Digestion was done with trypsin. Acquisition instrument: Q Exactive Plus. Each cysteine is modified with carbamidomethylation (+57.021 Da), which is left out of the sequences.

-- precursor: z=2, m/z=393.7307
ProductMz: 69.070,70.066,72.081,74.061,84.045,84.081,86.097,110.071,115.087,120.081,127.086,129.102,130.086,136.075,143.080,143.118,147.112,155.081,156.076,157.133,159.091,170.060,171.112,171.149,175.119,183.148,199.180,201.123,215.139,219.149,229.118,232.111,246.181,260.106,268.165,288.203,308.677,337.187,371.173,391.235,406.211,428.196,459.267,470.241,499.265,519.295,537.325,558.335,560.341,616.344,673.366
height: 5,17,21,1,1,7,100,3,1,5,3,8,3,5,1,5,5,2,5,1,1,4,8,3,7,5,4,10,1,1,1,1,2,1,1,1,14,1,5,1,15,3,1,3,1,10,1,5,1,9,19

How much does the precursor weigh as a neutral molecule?
Taking the proton mass 1.00728 off the m/z and then multiplying by 2 gives 785.447 Da.

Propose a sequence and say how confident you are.
IGPICVK, 0.99

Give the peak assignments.
immonium P: 70.07
immonium V: 72.08
immonium K-17: 84.08
immonium L/I: 86.10
int GP-28: 127.09
y1-18: 129.10
y1-17: 130.09
a2: 143.12
y1: 147.11
int GP: 155.08
b2: 171.11
int CV-28: 232.11
y2: 246.18
int CV: 260.11
b3: 268.17
y5^2: 308.68
y6^2: 337.19
int PIC: 371.17
y3: 406.21
int GPIC: 428.20
int PICV: 470.24
y4: 519.30
y5: 616.34
y6: 673.37

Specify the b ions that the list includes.
b2 and b3.